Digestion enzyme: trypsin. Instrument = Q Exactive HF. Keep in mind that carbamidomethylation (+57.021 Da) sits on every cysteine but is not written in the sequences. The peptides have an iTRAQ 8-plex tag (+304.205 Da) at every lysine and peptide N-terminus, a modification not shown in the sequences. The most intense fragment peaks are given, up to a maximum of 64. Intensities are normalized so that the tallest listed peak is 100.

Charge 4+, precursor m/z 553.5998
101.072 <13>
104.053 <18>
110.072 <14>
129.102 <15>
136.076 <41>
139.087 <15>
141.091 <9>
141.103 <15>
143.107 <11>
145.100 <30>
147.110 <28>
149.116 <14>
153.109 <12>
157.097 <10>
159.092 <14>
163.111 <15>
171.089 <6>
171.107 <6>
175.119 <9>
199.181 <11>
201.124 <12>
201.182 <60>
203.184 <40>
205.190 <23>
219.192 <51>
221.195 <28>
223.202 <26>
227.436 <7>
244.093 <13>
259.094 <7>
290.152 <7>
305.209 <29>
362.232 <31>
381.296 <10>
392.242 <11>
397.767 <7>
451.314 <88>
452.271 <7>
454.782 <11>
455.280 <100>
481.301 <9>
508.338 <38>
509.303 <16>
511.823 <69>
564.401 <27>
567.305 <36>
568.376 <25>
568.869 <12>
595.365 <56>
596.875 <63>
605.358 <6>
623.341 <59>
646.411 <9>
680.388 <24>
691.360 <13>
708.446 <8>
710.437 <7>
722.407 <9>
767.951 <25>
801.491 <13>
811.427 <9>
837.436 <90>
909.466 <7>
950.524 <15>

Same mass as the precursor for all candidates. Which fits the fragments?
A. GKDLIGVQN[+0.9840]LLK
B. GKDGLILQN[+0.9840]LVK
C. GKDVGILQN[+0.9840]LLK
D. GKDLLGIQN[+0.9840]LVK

A; GKDLIGVQN[+0.9840]LLK.

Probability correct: 95%
Peak assignments: 101.072 -> Imm-Q; 305.209 -> tag ion; 362.232 -> b1; 397.767 -> b2^2; 451.314 -> y1; 452.271 -> y5-17^2; 455.280 -> b3^2; 511.823 -> b4^2; 564.401 -> y2; 595.365 -> y8^2; 596.875 -> b6^2; 646.411 -> b7^2; 710.437 -> b8^2; 767.951 -> b9^2